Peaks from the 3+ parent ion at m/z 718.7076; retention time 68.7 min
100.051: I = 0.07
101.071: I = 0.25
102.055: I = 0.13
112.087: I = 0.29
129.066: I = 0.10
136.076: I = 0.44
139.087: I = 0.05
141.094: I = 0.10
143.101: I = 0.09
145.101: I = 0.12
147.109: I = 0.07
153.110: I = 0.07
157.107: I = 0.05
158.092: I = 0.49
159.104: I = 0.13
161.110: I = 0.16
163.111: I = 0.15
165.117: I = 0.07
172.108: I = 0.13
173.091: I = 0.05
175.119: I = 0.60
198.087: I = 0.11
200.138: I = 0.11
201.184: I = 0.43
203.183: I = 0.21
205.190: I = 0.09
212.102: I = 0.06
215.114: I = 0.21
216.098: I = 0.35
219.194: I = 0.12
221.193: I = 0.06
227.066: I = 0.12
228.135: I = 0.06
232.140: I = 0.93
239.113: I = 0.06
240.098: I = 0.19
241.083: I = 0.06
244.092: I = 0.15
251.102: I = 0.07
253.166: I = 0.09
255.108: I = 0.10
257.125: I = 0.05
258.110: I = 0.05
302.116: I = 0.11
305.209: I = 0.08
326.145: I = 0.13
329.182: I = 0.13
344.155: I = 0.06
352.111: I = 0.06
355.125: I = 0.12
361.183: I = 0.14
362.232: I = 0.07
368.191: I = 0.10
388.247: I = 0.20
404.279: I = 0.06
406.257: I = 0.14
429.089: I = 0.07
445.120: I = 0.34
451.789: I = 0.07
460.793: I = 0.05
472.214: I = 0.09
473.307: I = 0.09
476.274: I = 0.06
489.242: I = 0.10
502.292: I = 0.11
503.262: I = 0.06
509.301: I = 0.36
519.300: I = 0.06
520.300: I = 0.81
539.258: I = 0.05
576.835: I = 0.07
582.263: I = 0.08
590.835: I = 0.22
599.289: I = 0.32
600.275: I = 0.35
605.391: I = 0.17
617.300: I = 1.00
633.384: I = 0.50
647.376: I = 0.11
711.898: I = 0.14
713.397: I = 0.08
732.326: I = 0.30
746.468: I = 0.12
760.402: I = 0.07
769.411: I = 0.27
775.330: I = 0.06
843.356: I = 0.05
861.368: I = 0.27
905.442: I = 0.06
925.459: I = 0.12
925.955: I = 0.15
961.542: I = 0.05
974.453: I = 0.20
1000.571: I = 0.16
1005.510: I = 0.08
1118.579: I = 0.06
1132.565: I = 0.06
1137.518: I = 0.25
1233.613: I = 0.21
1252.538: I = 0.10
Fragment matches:
ion	m/z
imm Q	101.071
imm E	102.055
imm R-NH3	112.087
imm Y	136.076
y1-H2O	157.107
y1-NH3	158.092
y1	175.119
int. NI-CO	200.138
y2-NH3	215.114
int. DQ-CO	216.098
int. NI	228.135
y2	232.140
int. QE-H2O	240.098
int. DQ	244.092
int. QQ	257.125
int. QE	258.110
whole tag	305.209
y3-NH3	344.155
y3	361.183
b1	406.257
b5^2	451.789
y4-NH3	472.214
y4	489.242
b2-H2O	502.292
b6^2	509.301
b2	520.300
b7^2	590.835
y5-H2O	599.289
y5-NH3	600.275
a3	605.391
y5	617.300
b3	633.384
b8^2	647.376
b9^2	711.898
y6	732.326
b4	746.468
b10-H2O^2	760.402
b10^2	769.411
y7-H2O	843.356
y7	861.368
y8	974.453
b6-NH3	1000.571
y9	1137.518
y10	1252.538
Proposed sequence: [iTRAQ8plex]-TNIIRDYLEDQQEGR
Est. probability: 0.99
Modifications: an iTRAQ 8-plex tag on the N-terminus
Chemical formula: C84[13C]7H148N27[15N]O32
Precursor mass error: -0.5 ppm
Explained intensity: 65%
Bonds covered: 14 of 14
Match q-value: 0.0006
From protein: Squalene synthase (Fdft1, Q02769)
Observed mass: 2153.101 Da

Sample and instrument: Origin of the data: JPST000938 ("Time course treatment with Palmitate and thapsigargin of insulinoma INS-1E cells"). The material is from Rattus rattus. Sample conditions: material: INS-1E insulinoma cells; strain: INS-1E. Digestion of the proteins employed trypsin. These are HCD spectra acquired on LTQ Orbitrap Velos.